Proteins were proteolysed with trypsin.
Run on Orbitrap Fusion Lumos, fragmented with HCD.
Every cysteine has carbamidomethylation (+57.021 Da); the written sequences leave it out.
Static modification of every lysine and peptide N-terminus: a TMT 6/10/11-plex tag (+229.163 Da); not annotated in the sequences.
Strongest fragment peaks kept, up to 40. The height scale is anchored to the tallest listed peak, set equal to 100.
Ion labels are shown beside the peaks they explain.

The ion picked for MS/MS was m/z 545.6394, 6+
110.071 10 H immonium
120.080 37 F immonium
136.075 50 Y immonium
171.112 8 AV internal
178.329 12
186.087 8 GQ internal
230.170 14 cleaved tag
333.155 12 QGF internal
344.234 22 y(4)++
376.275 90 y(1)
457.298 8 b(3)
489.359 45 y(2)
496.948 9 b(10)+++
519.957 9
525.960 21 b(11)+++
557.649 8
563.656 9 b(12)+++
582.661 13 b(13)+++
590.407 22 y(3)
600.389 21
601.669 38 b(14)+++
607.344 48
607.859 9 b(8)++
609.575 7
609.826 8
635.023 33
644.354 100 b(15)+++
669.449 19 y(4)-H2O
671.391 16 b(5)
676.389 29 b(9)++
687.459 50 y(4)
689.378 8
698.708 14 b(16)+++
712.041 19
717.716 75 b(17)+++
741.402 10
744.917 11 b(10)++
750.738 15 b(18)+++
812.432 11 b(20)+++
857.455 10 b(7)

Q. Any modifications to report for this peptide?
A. No, there is none to report.

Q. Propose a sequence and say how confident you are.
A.
- VGAVDADKHHSLGGQYGVQGFPTIK (confidence 99%)

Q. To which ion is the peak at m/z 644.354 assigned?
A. The m/z 644.354 peak is b(15)+++, meaning the first 15 residues (VGAVDADKHHSLGGQ), charge 3+.